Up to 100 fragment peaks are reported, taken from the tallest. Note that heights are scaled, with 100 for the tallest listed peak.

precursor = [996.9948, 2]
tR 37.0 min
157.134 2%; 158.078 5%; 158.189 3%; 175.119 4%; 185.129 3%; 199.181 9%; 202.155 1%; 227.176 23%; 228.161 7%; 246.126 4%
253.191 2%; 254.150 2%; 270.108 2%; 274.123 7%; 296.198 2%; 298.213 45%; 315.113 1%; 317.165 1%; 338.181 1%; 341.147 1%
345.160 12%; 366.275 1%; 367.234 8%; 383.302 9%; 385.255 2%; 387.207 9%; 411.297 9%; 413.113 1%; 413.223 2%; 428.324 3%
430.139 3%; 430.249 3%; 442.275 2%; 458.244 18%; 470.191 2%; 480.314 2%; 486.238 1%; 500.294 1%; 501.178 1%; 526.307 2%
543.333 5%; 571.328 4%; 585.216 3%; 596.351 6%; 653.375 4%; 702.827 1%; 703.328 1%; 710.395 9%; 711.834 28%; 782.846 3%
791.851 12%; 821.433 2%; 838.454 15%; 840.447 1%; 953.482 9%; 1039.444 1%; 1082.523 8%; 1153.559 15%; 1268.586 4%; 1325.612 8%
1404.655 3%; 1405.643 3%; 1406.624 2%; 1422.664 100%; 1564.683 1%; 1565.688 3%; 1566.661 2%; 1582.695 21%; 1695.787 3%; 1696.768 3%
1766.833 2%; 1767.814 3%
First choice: LLALC(cam)PGDAEDQGGPGGPLR (0.99)
Formula: C84H137N25O29S
Monoisotopic mass: 1991.9735 Da
Error: +0.8 ppm
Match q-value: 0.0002
Measured neutral mass: 1991.975 Da
Residues whose order the peaks leave open: P15-G16, P18-L19
Assigned peaks: internal LA-28 at 157.134 | y_1 at 175.119 | internal LA at 185.129 | a_2 at 199.181 | b_2 at 227.176 | internal LC(cam)-28 at 246.126 | internal PGD at 270.108 | internal LC(cam) at 274.123 | b_3 at 298.213 | internal C(cam)PG at 315.113 | internal PGDA at 341.147 | internal ALC(cam) at 345.160 | a_4 at 383.302 | y_3 at 385.255 | b_4 at 411.297 | internal C(cam)PGD at 430.139 | y_4 at 442.275 | internal LALC(cam) at 458.244 | internal PGDAE at 470.191 | a_5 at 543.333 | b_5 at 571.328 | internal PGDAED at 585.216 | y_6 at 596.351 | y_7 at 653.375 | y_15-18(2+) at 702.827 | y_15-17(2+) at 703.328 | y_8 at 710.395 | y_15(2+) at 711.834 | y_16-18(2+) at 782.846 | y_16(2+) at 791.851 | y_9-17 at 821.433 | y_9 at 838.454 | y_10 at 953.482 | y_11 at 1082.523 | y_12 at 1153.559 | y_13 at 1268.586 | y_14 at 1325.612 | y_15-18 at 1404.655 | y_15-17 at 1405.643 | y_15 at 1422.664 | y_16-18 at 1564.683 | y_16 at 1582.695 | y_17 at 1695.787

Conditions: Sampled organism(s): Equus caballus. Ejaculates separated into seminal plasma and sperm pellet; proteins digested and analysed by Vanquish nanoLC with Orbitrap Exploris 240 in DDA mode; Sequest HT search against horse UniProt proteome, 1% FDR. Conditions of this sample: material: seminal plasma. Proteins were subjected to digestion with trypsin. The fragmentation method was HCD.